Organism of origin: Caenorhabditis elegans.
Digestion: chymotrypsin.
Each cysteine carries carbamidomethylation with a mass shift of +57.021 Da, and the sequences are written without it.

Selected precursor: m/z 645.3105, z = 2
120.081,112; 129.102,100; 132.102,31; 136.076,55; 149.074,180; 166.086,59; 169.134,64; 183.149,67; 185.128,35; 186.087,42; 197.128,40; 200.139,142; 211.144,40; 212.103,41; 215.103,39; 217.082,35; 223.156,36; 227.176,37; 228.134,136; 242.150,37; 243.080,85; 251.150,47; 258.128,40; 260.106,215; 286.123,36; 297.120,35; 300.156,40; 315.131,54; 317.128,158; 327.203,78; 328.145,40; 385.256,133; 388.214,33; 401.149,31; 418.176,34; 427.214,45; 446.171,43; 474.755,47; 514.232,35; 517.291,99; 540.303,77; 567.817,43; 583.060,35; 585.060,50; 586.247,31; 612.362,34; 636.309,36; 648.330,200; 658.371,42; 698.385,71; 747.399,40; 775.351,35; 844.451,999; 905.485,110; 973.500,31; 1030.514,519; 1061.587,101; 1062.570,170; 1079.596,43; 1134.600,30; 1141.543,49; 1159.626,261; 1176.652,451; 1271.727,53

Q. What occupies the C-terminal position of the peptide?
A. Tryptophan, i.e. W.

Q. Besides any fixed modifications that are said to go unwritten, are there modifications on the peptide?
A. No reportable modification.

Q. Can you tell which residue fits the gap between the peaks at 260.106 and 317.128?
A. Gap: 57.022 | Match: glycine (G) | Residue mass: 57.021

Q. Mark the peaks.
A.
ion	m/z
PV-CO internal	169.134
QG internal	186.087
PV internal	197.128
b2-NH3	243.080
b2	260.106
QGE-H2O internal	297.120
QGE internal	315.131
b3	317.128
a4	418.176
b4	446.171
y4	517.291
prec-H2O²⁺	636.309
y5	648.330
y6	747.399
y7	844.451
y8	973.500
y9	1030.514
y10-NH3	1141.543

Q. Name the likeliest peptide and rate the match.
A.
#1 MQGEPVMGRVW (almost certain)

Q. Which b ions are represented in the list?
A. b2, b3 and b4.

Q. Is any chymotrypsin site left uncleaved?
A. The peptide contains none.

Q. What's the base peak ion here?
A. At m/z 844.451: y7, corresponding to the last 7 residues (PVMGRVW), charge 1+.